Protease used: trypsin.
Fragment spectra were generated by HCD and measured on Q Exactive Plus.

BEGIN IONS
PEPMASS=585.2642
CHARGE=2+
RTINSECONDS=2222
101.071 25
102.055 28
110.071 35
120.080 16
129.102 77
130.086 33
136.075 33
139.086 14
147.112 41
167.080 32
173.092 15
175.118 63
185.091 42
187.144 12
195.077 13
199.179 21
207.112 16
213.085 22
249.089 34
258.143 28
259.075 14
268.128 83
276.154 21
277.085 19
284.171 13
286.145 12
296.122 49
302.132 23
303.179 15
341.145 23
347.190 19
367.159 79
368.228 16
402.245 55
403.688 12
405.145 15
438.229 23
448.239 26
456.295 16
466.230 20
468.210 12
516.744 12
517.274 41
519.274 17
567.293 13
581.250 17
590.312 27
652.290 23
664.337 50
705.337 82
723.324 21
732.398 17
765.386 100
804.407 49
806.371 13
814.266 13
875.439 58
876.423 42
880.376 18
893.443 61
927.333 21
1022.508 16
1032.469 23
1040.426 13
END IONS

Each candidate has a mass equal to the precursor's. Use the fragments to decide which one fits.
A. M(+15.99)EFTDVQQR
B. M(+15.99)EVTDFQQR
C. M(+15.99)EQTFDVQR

Candidate C. Count of matched b and y ions: 5 for A, 5 for B and 10 for C.

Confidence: 99%
Ions assigned:
101.071,imm(Q)
102.055,imm(E)
120.080,imm(F)
175.118,y1+
213.085,b2-CH4SO+
249.089,a2+
259.075,b2-H2O+
277.085,b2+
303.179,y2+
341.145,b3-CH4SO+
402.245,y3+
405.145,b3+
438.229,y7-H2O++
517.274,y4+
664.337,y5+
765.386,y6+
875.439,y7-H2O+
876.423,y7-NH3+
893.443,y7+
1022.508,y8+